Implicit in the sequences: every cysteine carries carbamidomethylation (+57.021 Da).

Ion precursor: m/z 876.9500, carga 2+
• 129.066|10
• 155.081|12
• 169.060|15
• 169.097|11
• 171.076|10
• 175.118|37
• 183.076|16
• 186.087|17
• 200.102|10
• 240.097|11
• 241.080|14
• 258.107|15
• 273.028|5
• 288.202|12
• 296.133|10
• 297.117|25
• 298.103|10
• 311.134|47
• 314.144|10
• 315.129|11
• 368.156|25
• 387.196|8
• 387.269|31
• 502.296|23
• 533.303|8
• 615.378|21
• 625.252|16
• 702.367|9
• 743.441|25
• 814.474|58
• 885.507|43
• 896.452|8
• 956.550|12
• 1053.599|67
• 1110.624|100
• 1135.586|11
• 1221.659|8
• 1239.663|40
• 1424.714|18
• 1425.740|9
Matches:
- EAQGQEGPAAAQLDVLR: highly likely, 85%
PTMs: none; Molecular formula: C73H121N23O27; Precursor error: +3.0 ppm; Explained intensity: 83%; Observed mass: 1751.885 Da; Order not shown by the fragments: E1-Q5
Fragment annotation:
155.081  GP internal
169.097  PA internal
175.118  y1
183.076  b2-H2O
186.087  QG internal
200.102  AQ internal
240.097  QE-H2O internal
258.107  QE internal
288.202  y2
297.117  GQE-H2O internal
311.134  b3-H2O
314.144  QGQ internal
315.129  GQE internal
368.156  b4-H2O
387.269  y3
502.296  y4
615.378  y5
625.252  b6-H2O
743.441  y6
814.474  y7
885.507  y8
956.550  y9
1053.599  y10
1110.624  y11
1221.659  y12-H2O
1239.663  y12

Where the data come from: Sample source (organism): Homo sapiens. Frag. method: HCD.